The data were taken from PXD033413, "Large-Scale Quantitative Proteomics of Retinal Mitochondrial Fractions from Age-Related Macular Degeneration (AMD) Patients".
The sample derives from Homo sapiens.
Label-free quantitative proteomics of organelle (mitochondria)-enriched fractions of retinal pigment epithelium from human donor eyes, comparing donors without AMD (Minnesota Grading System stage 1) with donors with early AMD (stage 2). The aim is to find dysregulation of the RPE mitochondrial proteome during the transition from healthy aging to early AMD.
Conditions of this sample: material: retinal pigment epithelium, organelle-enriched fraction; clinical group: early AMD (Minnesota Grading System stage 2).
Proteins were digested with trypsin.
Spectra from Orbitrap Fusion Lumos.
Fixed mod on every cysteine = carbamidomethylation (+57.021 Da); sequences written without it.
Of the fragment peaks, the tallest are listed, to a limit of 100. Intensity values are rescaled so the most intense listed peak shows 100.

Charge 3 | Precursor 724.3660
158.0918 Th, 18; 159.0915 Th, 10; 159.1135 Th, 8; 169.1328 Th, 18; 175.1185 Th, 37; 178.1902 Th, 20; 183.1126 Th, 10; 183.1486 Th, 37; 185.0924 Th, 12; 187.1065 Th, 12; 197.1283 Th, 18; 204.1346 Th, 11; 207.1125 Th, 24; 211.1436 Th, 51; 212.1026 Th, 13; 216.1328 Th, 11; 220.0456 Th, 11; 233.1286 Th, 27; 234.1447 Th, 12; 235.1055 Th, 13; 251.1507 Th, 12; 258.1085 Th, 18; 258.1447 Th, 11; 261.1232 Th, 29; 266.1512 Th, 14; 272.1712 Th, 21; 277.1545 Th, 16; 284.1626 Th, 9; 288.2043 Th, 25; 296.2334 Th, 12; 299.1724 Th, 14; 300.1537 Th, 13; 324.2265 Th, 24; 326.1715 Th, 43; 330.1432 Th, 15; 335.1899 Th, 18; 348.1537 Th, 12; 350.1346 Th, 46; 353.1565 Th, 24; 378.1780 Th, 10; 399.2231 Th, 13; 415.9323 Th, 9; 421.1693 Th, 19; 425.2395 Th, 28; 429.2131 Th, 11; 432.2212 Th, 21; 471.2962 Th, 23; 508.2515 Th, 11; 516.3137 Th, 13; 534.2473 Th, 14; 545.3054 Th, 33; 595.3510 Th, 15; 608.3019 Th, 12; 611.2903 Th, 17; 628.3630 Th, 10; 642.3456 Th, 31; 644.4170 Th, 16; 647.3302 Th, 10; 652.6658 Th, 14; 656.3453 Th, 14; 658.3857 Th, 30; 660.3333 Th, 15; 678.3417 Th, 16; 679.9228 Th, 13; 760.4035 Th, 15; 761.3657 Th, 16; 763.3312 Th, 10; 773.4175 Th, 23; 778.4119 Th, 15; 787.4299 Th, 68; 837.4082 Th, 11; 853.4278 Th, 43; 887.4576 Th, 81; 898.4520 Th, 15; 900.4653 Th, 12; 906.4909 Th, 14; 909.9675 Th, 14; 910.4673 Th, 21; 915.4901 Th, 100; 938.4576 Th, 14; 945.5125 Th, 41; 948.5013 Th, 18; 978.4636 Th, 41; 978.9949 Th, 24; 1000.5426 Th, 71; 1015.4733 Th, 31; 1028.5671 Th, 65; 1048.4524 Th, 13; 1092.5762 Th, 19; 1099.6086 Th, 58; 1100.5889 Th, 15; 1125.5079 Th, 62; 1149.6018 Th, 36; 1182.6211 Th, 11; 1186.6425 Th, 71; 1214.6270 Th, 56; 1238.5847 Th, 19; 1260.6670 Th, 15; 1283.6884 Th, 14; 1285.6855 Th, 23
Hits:
1. SQHLGEELQGFWDKEVLR | 0.90
Elemental formula: C97H147N27O30
Error: -2.1 ppm
Intensity explained: 14%
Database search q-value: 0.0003
Protein: ATP-binding cassette sub-family C member 4 (ABCC4, O15439)
Residues the ladder does not order: S1-Q2, G5-E6, E7-Q9, W12-K14, E15-V16
Explained peaks: 158.0918 = y_1-NH3, 159.0915 = imm(W), 175.1185 = y_1, 288.2043 = y_2, 353.1565 = b_3, 516.3137 = y_4, 652.6658 = y_16³⁺, 760.4035 = y_12²⁺, 763.3312 = b_7-H2O, 853.4278 = y_14²⁺, 909.9675 = y_15²⁺, 910.4673 = y_15²⁺ isotope, 945.5125 = y_7, 1092.5762 = y_8, 1149.6018 = y_9